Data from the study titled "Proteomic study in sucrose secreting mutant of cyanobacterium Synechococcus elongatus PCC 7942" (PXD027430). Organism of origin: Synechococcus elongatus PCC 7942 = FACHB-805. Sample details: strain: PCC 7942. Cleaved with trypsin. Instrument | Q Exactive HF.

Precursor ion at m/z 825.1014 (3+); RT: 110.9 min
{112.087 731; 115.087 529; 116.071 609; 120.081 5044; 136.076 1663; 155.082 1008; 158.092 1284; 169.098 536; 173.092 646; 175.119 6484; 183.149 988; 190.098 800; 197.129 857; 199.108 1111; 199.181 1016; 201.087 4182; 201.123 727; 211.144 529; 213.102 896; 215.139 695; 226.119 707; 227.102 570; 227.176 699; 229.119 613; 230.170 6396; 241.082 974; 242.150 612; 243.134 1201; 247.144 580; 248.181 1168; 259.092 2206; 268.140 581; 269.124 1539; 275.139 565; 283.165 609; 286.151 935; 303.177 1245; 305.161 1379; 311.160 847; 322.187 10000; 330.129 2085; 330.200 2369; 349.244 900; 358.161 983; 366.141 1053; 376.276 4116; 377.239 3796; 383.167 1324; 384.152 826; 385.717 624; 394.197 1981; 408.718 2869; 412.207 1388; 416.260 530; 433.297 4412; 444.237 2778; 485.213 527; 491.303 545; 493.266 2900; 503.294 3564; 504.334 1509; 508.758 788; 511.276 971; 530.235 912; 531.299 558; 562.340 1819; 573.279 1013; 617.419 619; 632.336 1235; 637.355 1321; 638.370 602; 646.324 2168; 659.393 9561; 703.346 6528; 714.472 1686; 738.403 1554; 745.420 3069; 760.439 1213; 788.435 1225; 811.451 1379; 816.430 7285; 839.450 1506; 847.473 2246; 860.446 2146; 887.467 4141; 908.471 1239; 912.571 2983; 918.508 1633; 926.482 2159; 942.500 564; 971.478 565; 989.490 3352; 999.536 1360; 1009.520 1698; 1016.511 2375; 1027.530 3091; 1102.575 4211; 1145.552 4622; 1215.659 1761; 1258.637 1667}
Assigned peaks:
112.087,immonium R-NH3
158.092,y(1)-NH3
175.119,y(1)
230.170,intact tag
242.150,internal GIA
286.151,y(2)-NH3
303.177,y(2)
330.129,internal AEE
358.161,internal IED
416.260,y(3)
503.294,y(4)
531.299,b(3)
632.336,y(5)
646.324,b(4)
703.346,b(5)
745.420,y(6)
788.435,a(6)
816.430,b(6)
860.446,y(7)
887.467,b(7)
971.478,y(8)-H2O
989.490,y(8)
1016.511,b(8)
1102.575,y(9)
1145.552,b(9)
1215.659,y(10)
1258.637,b(10)
Assignment: [TMT6plex]-TEADGIAEELIIEDLESLQR
Assignment confidence: 99%
Close rivals: n/a
Modified residues: a TMT 6/10/11-plex tag on the N-terminus; Elemental formula: C103[13C]4H178N25[15N]O40; Calculated mass: 2472.2798 Da; Backbone bonds with an ion: 17 of 19; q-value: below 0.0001; Precursor neutral mass: 2472.282 Da; Order taken from the database: T1-A3
Probable second peptide in the scan: [TMT6plex]-FPYTTSTPGNNFASTPEGK[TMT6plex] (3+, m/z 825.42): y(1) 376.276, y(2) 433.297, y(3) 562.340, b(3) 637.355, y(4) 659.393, b(4) 738.403, y(5) 760.439, b(5) 839.450, y(6) 847.473, y(7) 918.508, b(6) 926.482, b(7) 1027.530